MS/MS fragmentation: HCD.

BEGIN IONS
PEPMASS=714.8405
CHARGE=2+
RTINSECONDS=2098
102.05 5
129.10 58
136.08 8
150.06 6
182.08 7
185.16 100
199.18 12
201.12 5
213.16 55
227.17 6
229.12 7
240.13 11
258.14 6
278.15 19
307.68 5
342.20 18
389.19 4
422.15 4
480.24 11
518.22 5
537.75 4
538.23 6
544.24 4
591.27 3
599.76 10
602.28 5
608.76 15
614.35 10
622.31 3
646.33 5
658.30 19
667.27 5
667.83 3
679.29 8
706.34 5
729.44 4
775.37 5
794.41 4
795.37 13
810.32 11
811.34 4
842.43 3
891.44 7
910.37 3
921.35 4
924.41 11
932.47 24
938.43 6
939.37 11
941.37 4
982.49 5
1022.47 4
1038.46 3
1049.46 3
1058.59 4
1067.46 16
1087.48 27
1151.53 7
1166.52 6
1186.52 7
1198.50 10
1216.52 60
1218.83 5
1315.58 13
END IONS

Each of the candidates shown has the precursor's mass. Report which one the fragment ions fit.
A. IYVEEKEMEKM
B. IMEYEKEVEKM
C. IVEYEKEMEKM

Option: C; peptide: IVEYEKEMEKM. Matching the b and y ions to the spectrum gives 11 for A, 6 for B and 15 for C.

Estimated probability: 99%
What each peak is: 102.05 immonium E; 136.08 immonium Y; 150.06 y1; 185.16 a2; 201.12 int VE-CO; 213.16 b2; 229.12 int VE; 240.13 int EK-H2O; 258.14 int EK; 278.15 y2; 342.20 b3; 389.19 y3-H2O; 422.15 int EYE; 538.23 y4; 544.24 y8^2; 599.76 y9-H2O^2; 608.76 y9^2; 658.30 y10^2; 795.37 y6; 891.44 b7; 924.41 y7; 1087.48 y8; 1151.53 b9; 1198.50 y9-H2O; 1216.52 y9; 1315.58 y10